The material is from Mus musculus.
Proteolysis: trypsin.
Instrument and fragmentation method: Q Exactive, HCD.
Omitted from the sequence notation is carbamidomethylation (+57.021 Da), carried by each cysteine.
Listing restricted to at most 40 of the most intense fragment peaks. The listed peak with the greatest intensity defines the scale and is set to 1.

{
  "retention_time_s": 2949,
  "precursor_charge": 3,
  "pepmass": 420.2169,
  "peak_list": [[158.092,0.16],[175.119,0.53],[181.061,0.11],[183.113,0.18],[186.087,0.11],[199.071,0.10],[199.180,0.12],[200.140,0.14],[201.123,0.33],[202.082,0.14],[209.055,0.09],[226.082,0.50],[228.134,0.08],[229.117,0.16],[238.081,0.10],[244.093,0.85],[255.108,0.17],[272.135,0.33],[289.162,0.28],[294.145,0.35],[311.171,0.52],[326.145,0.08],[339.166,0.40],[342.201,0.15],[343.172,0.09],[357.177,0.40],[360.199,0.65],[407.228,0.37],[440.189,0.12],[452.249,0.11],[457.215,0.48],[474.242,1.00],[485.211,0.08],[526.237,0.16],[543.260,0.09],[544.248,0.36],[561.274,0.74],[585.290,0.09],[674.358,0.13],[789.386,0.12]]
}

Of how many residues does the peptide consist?
Number of residues: 11.

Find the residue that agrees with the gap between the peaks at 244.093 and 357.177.
Spacing 113.084 -> leucine or isoleucine (L/I), residue mass 113.084.

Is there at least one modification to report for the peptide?
No, none.

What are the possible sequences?
1. ENIIDLSNANR: 0.99

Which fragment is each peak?
y1-NH3 (158.092), y1 (175.119), int LS-H2O (183.113), int NA (186.087), int NI-CO (200.140), int LS (201.123), int SN (202.082), b2-H2O (226.082), int NI (228.134), int ID (229.117), b2 (244.093), y2-NH3 (272.135), y2 (289.162), b3-H2O (339.166), int IID (342.201), y3-NH3 (343.172), b3 (357.177), y3 (360.199), b4-H2O (452.249), y4-NH3 (457.215), y4 (474.242), y5-H2O (543.260), y5-NH3 (544.248), y5 (561.274), b5 (585.290), y6 (674.358), y7 (789.386)

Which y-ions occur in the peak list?
y1, y2, y3, y4, y5, y6 and y7.